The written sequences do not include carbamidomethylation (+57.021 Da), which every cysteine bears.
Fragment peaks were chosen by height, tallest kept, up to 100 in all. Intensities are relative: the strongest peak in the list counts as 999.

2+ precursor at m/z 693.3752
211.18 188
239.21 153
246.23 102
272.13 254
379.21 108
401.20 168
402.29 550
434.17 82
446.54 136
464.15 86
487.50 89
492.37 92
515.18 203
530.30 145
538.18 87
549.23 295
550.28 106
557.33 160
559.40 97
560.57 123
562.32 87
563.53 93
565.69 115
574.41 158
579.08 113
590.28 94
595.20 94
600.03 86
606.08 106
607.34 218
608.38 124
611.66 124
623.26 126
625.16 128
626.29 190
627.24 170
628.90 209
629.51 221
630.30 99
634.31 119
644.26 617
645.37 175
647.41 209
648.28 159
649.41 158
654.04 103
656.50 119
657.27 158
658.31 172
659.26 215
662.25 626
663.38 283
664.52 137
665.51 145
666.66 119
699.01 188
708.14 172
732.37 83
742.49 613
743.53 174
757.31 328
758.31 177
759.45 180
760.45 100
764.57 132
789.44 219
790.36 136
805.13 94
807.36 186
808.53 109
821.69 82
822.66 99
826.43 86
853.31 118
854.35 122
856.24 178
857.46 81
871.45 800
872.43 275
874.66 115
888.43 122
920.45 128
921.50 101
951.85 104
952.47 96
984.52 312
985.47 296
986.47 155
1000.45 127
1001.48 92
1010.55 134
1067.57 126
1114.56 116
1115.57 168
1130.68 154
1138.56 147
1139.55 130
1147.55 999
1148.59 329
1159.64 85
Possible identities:
1. [+26.0157]-VIYLNLNEEPR (fairly high, 90%)
Calculated mass: 1384.7351 Da; Precursor mass error: +0.6 ppm; Backbone bonds with an ion: 8 of 10; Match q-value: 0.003; Protein's organism: Trypanosoma cruzi
Fragment ions:
1147.55  y9
871.45  y7
644.26  y5
742.49  b6
402.29  b3
1148.59  y9 13C
757.31  y6
984.52  y8
872.43  y7 13C
272.13  y2
626.29  y5-18
211.18  a2
758.31  y6 13C
645.37  y5 13C
743.53  b6 13C
401.20  y3
574.41  y9(2+)
239.21  b2
530.30  y4
854.35  y7-17
1114.56  b9

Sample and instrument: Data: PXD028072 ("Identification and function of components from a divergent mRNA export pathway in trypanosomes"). The sample was taken from Trypanosoma cruzi Dm28c. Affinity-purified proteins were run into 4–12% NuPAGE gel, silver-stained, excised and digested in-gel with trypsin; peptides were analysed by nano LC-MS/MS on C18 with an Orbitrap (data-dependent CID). The peptides come from proteins digested with trypsin. The instrument in this experiment was LTQ Orbitrap XL ETD. Fragment tolerance: 0.5 m/z.